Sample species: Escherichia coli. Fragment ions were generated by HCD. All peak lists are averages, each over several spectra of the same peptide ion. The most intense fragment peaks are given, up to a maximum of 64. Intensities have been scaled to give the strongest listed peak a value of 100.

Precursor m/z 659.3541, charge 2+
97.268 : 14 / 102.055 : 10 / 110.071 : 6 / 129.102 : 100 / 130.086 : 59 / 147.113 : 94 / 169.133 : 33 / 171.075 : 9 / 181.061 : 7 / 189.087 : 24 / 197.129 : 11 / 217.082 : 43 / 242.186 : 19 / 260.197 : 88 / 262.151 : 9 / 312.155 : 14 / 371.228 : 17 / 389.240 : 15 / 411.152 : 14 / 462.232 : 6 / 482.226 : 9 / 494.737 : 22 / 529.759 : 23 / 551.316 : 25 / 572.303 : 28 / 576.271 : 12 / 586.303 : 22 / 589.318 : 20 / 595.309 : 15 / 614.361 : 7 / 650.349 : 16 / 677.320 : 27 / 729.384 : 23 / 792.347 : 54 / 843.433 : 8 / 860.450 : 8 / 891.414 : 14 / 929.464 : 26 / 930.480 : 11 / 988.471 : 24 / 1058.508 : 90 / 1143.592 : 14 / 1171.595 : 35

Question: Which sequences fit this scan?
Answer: {"SEIKRDAEELK": 0.99}

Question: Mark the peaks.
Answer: Imm-E = 102.055 | y1-H2O = 129.102 | y1-NH3 = 130.086 | y1 = 147.113 | a2 = 189.087 | b2 = 217.082 | y2-H2O = 242.186 | y2 = 260.197 | b3-H2O = 312.155 | y3-H2O = 371.228 | y3 = 389.240 | b9^2 = 529.759 | y9^2 = 551.316 | b10^2 = 586.303 | y5 = 589.318 | b5 = 614.361 | precursor-H2O^2 = 650.349 | b6 = 729.384 | y7 = 860.450 | b8 = 929.464 | b8 iso1 = 930.480 | b9 = 1058.508 | a10 = 1143.592 | b10 = 1171.595

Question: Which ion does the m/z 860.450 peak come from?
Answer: The peak at m/z 860.450 is assigned to y7, which represents the last 7 residues (RDAEELK), charge 1+.